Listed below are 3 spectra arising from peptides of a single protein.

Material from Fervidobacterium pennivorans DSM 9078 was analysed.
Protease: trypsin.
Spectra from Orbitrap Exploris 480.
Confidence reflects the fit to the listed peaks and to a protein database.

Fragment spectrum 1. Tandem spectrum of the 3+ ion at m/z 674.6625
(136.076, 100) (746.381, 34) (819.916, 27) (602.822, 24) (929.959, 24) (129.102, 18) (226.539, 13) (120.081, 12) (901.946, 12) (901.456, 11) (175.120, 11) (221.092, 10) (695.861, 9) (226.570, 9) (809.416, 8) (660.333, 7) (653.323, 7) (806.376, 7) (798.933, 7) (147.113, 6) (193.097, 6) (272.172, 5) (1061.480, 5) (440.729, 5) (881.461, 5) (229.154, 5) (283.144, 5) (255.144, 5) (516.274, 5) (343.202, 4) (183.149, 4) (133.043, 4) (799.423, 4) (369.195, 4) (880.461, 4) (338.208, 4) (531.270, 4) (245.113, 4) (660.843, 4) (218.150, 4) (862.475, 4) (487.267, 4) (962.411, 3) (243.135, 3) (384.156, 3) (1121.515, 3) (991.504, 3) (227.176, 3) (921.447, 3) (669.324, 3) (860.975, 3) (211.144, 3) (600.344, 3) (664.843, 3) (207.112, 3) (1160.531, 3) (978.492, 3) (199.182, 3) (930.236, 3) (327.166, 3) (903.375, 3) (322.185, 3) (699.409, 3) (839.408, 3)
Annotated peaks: 120.08 F immonium; 136.08 Y immonium; 175.12 y1; 193.10 a2; 221.09 b2; 255.14 y2-NH3; 272.17 y2; 369.20 y3-NH3; 384.16 b3; 487.27 y4; 600.34 y5; 602.82 y10 2+; 660.33 y11 2+; 695.86 y12 2+; 699.41 y6; 746.38 y13 2+; 819.92 y14 2+; 862.48 y7; 901.46 y15 2+; 921.45 y16-NH3 2+; 929.96 y16 2+; 991.50 y8
Best hit: YGYFTADGREYVITNPR
Estimated confidence: almost certain

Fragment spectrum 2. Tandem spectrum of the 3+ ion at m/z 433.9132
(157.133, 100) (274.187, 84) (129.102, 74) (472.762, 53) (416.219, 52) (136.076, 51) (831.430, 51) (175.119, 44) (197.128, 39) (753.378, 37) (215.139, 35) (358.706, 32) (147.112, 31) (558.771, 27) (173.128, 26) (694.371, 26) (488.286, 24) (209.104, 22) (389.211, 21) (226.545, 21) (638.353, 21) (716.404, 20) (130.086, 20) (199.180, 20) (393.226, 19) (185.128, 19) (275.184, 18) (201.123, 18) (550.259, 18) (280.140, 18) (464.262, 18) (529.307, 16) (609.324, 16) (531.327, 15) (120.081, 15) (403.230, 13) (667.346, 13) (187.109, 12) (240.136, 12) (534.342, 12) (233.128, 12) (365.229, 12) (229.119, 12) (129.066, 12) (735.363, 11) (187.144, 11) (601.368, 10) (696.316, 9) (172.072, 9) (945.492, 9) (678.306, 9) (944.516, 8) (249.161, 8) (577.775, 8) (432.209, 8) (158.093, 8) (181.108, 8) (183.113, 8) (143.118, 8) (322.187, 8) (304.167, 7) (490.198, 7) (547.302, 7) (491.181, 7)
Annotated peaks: 158.09 y1-NH3; 175.12 y1; 215.14 a2; 358.71 y6 2+; 403.23 y3; 416.22 y7 2+; 472.76 y8 2+; 529.31 y9 2+; 531.33 y4; 716.40 y6; 831.43 y7; 944.52 y8
Best hit: EIILDGQKVER
Estimated confidence: almost certain
Likely interfering peptide: TSKDYTIVDVR, charge 3, m/z 432.90; its peaks: 274.19 y2; 432.21 b4; 488.29 y4; 601.37 y5; 696.32 b6

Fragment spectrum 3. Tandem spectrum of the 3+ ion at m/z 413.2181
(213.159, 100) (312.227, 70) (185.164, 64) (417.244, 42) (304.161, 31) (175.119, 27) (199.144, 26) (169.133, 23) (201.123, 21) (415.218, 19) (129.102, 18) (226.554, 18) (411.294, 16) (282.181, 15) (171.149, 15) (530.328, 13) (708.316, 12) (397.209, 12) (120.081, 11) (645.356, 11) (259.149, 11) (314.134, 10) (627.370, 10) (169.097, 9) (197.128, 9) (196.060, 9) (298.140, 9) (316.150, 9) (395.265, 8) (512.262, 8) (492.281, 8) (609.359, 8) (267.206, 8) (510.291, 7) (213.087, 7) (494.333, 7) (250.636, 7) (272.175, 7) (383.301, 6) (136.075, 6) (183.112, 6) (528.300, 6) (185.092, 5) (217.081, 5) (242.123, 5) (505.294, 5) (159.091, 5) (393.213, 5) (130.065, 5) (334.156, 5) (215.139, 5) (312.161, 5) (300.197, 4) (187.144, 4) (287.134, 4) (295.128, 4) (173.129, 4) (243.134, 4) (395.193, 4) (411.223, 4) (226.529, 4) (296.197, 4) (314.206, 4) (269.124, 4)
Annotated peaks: 120.08 F immonium; 159.09 W immonium; 175.12 y1; 287.13 y2-NH3; 304.16 y2; 417.24 y3; 530.33 y4; 645.36 y5; 708.32 b5
Best hit: KFWMDLLER
Estimated confidence: almost certain

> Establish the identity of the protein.
Cellobiose phosphorylase (Ferpe_0816, H9UBN9).

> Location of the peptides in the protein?
YGYFTADGREYVITNPR (8-24), KFWMDLLER (309-317), EIILDGQKVER (761-771).

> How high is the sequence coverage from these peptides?
The sequence coverage is 37 of 788 residues, equal to 5%.